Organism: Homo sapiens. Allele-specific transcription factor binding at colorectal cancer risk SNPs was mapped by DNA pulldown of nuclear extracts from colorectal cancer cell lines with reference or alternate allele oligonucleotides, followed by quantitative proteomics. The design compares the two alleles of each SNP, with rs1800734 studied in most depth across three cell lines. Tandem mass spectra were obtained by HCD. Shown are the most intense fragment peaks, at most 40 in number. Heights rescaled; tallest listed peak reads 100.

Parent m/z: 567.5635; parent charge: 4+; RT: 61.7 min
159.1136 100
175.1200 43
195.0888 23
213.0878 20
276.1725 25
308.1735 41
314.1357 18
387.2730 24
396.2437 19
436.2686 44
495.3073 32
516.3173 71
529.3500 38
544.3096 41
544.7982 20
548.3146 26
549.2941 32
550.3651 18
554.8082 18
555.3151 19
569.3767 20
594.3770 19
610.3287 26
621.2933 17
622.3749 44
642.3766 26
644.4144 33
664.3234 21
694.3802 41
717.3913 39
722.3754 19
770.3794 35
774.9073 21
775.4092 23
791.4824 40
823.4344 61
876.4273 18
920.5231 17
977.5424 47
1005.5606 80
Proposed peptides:
1. SVKLGHPDTLNQGEFKELVR: 0.99
Precursor error: +7.9 ppm; From protein: Protein S100-A9 (S100A9, P06702); Protein positions: 23-42; Species: Homo sapiens; Measured neutral mass: 2266.225 Da
Peaks accounted for: 159.1136 a2, 175.1200 y1, 195.0888 GH internal, 213.0878 PD internal, 276.1725 FK internal, 308.1735 LGH internal, 314.1357 PDT internal, 387.2730 y3, 396.2437 y6++, 436.2686 KLGH internal, 516.3173 y4, 544.3096 y9-H2O++, 544.7982 y9-NH3++, 549.2941 y14+++, 594.3770 a6, 610.3287 y10++, 622.3749 b6, 644.4144 y5, 694.3802 y18+++, 717.3913 y12++, 774.9073 y13++, 775.4092 y13++ M+1, 791.4824 y6, 823.4344 y14++, 920.5231 y7, 977.5424 y8